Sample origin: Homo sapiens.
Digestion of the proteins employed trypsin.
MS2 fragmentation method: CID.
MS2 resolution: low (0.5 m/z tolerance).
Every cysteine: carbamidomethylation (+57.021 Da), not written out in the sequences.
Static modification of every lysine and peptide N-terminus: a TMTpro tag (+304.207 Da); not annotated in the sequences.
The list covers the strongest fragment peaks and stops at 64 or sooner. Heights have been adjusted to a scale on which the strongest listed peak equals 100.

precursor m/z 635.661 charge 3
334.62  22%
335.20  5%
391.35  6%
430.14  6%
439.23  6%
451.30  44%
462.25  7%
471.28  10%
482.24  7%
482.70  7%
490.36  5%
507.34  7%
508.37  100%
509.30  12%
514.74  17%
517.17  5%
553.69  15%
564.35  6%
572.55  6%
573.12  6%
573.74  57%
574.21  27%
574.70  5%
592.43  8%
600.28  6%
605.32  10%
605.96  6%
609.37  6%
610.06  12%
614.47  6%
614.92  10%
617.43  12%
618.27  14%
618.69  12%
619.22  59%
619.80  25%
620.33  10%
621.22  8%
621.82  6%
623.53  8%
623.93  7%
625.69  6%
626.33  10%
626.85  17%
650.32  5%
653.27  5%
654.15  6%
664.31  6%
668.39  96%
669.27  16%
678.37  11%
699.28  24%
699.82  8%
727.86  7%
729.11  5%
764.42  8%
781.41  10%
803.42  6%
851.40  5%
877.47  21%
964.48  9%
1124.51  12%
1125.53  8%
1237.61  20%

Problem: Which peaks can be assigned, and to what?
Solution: {"y1": 451.30, "y2": 508.37, "y3": 668.39, "y3++": 334.62, "y4": 781.41, "y4++": 391.35, "y5++": 471.28, "y6++": 514.74, "y8++": 621.82, "b6": 877.47, "b6++": 439.23, "b7": 964.48, "b7++": 482.70, "b8": 1124.51, "b9": 1237.61, "b9++": 619.22, "b10++": 699.28, "b11++": 727.86, "y2-H2O": 490.36, "y3-H2O": 650.32, "b8-H2O++": 553.69, "y2 M+1": 509.30, "y3 M+1": 669.27, "b8 M+1": 1125.53}

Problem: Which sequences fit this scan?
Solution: ADGDTLSCICGK (prob. 99%)

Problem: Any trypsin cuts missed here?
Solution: The peptide contains none.

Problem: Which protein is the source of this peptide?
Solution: Inositol 1,4,5-trisphosphate receptor-interacting protein (ITPRIP, Q8IWB1), residues 248 to 259.

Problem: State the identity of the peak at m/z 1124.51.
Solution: m/z 1124.51, ion b8, the first 8 residues (ADGDTLSC), charge 1+.